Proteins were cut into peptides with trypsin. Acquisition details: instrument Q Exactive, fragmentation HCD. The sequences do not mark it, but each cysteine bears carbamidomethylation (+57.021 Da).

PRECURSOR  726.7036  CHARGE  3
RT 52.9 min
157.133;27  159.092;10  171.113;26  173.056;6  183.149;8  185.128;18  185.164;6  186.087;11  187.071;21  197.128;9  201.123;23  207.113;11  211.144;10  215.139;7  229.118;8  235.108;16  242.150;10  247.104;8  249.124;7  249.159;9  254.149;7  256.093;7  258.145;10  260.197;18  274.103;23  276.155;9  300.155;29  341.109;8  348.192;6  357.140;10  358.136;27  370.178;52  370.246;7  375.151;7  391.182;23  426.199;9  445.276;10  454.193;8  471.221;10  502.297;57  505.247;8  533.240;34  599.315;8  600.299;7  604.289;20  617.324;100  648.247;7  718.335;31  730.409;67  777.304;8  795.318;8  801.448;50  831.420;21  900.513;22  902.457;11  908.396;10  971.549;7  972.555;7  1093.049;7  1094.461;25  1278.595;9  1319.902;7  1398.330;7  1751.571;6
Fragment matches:
  260.197 y2 +LK
  445.276 y4 +GQ
  502.297 y5 +G
  617.324 y6 +N(+0.98)
  730.409 y7 +I
  801.448 y8 +A
  900.513 y9 +V
  971.549 y10 +A
  274.103 b3 +SGE
  375.151 b4 +T
  648.247 b7 +GDT
  795.318 b8 +F
  908.396 b9 +I
  1094.461 b11 +AD
  1278.595 b13 +LA
  370.246 y3-H2O
  600.299 y6-NH3
  256.093 b3-H2O
  357.140 b4-H2O
  777.304 b8-H2O
  157.133 int. IA-CO
  171.113 int. AV
  173.056 int. GD
  185.128 int. IA
  186.087 int. GQ
  187.071 int. GE
  201.123 int. DL-CO
  229.118 int. DL
  242.150 int. QL
  249.124 int. TF
  300.155 int. IAD
  358.136 int. N(+0.98)GGQ
  972.555 y10 13C
What it could be:
1. SGETGDTFIADLAVAIN(+0.98)GGQLK, probability 99%
Modifications: deamidation on N17
Formula: C94H152N24O35
Mass error: +1.7 ppm
Matched intensity: 63%
Bonds covered: 14 of 21
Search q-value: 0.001